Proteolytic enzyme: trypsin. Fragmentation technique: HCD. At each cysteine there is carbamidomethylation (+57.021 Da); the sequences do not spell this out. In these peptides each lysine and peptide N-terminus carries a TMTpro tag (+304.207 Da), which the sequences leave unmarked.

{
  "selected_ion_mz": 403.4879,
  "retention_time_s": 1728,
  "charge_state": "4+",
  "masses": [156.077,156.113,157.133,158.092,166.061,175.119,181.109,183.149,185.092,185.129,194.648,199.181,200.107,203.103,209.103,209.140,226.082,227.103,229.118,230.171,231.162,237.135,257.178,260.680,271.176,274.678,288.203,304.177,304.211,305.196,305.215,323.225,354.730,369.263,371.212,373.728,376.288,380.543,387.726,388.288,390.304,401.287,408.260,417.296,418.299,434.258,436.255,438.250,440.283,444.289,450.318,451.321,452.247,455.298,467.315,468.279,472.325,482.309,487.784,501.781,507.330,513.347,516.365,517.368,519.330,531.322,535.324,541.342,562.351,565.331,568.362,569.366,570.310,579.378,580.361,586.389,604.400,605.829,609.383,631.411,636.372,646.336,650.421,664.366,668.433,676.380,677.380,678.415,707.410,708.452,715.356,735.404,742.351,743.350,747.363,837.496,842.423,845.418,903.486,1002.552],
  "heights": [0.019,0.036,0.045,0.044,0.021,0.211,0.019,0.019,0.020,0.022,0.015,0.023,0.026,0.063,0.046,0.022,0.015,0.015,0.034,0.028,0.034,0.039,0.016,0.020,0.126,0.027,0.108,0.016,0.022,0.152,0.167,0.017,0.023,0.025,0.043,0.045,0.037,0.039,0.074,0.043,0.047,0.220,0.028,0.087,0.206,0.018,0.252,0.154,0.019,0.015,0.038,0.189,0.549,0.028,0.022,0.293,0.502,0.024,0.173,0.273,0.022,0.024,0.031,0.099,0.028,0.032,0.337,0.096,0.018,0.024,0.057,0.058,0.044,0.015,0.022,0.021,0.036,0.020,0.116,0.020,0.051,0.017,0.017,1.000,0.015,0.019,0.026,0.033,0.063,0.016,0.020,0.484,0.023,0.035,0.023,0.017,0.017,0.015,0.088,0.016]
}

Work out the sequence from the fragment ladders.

Precursor (4+) at m/z 403.4879: neutral mass 1609.922 Da.

y series, read from the C-terminus, starting from water plus a proton (19.018):
y1 175.119: +156.101 = R
y2 288.203: +113.084 = L/I
y3 401.287: +113.084 = L/I
y4 472.325: +71.038 = A
y5 609.383: +137.058 = H
y6 708.452: +99.069 = V
y7 837.496: +129.044 = E
Whole peptide (MH+) minus the last y ion: 773.43 = a gap (residues unknown)

The b series goes from the N-terminus, and its starting value is a proton (1.007):
b? 903.486: +902.479 = a gap (residues unknown)
b? 1002.552: +99.066 = V

So far the sequence reads <gap 773.43>EVHALLR, with masses in place of the unread parts. L is written for L/I.

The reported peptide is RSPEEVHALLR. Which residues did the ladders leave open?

[TMTpro]-RSPE weighs 773.436, for the gap of 773.43.
Calculated mass 1609.922 Da; observed 1609.922 Da.

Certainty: very strong
Fragment assignments:
158.092 y1-NH3
175.119 y1
231.162 b1^2+
271.176 y2-NH3
274.678 b2^2+
288.203 y2
305.196 y5^2+
305.215 whole tag
354.730 y6^2+
380.543 b7^3+
387.726 b4^2+
401.287 y3
452.247 b5^2+
455.298 y4-NH3
472.325 y4
501.781 b6^2+
531.322 b2-NH3
570.310 b7^2+
605.829 b8^2+
609.383 y5
708.452 y6
837.496 y7
903.486 b5
1002.552 b6